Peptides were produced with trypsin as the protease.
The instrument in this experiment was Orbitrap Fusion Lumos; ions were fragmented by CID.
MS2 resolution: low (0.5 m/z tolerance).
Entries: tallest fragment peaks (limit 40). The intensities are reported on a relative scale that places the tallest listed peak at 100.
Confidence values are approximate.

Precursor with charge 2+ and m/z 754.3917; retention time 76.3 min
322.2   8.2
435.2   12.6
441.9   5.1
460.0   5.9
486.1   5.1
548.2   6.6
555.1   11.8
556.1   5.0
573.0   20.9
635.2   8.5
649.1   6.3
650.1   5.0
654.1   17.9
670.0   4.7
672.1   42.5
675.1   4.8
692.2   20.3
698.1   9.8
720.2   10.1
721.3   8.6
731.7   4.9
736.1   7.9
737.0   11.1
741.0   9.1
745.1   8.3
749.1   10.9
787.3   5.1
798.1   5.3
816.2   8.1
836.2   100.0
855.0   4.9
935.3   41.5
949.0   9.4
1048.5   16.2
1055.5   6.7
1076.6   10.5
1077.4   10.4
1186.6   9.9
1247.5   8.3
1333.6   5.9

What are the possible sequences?
ASDGELVSGGSILFR
Reliability: secure, 99%

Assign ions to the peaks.
322.2 is y2, 435.2 is y3, 441.9 is b5-H2O, 460.0 is b5, 548.2 is y4, 555.1 is b6-H2O, 556.1 is b6-H2O isotope, 573.0 is b6, 635.2 is y5, 654.1 is b7-H2O, 672.1 is b7, 692.2 is y6, 741.0 is b8-H2O, 745.1 is parent-H2O++, 749.1 is y7, 798.1 is b9-H2O, 816.2 is b9, 836.2 is y8, 935.3 is y9, 1048.5 is y10, 1055.5 is b12-H2O, 1186.6 is b13, 1333.6 is b14

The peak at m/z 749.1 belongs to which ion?
You are looking at y7 at m/z 749.1, which corresponds to the last 7 residues (GGSILFR), charge 1+.

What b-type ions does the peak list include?
b5, b6, b7, b9, b13 and b14.

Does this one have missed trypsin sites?
None were missed.

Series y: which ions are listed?
y2, y3, y4, y5, y6, y7, y8, y9 and y10.